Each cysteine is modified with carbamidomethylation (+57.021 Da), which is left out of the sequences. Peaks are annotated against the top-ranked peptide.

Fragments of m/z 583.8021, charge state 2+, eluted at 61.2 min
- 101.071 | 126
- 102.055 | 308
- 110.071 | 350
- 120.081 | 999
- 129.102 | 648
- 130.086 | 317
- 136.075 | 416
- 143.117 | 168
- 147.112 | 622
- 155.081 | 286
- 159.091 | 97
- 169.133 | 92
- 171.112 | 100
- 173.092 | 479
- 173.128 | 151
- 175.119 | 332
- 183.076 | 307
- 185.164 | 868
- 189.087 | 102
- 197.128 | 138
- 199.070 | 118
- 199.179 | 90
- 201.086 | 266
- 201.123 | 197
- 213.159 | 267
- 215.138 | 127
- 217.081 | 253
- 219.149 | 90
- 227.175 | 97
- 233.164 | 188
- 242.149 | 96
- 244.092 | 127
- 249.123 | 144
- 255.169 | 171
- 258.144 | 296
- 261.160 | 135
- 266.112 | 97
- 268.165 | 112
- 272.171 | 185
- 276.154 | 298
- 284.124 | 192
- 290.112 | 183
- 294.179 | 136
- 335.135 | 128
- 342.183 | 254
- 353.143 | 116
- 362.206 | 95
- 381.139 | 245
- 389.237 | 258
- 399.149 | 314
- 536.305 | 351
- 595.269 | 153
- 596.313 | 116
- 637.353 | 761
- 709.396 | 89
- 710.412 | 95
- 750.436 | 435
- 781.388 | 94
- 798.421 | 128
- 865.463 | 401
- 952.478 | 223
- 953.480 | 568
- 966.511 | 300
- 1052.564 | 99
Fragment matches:
| m/z | ion |
|---|---|
| 147.112 | y1 +K |
| 276.154 | y2 +E |
| 389.237 | y3 +L |
| 536.305 | y4 +F |
| 637.353 | y5 +T |
| 750.436 | y6 +L |
| 865.463 | y7 +D |
| 966.511 | y8 +T |
| 201.086 | b2 +EA |
| 129.102 | y1-H2O |
| 130.086 | y1-NH3 |
| 258.144 | y2-H2O |
| 183.076 | b2-H2O |
| 284.124 | b3-H2O |
| 399.149 | b4-H2O |
| 102.055 | a1 |
| 173.092 | a2 |
| 189.087 | internal TD-CO |
| 197.128 | internal LT-H2O |
| 199.070 | internal TD-H2O |
| 215.138 | internal LT |
| 217.081 | internal TD |
| 233.164 | internal FL-CO |
| 249.123 | internal TF |
| 261.160 | internal FL |
| 362.206 | internal LTF |
| 120.081 | F immonium |
Interpretation: EATDLTFLEK
Certainty: confident
Modified residues: none
Calculated mass: 1165.5867 Da
Bonds covered: 8 of 9
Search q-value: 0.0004
From protein: Unconventional myosin-Ic (MYO1C, O00159)
Location: 503-512
Organism: Homo sapiens
Observed mass: 1165.590 Da

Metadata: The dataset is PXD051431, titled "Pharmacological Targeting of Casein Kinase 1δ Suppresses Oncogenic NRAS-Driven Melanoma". Sample source (organism): Homo sapiens. Peptides were produced with trypsin as the protease. Precursors were fragmented using HCD; instrument: Q Exactive.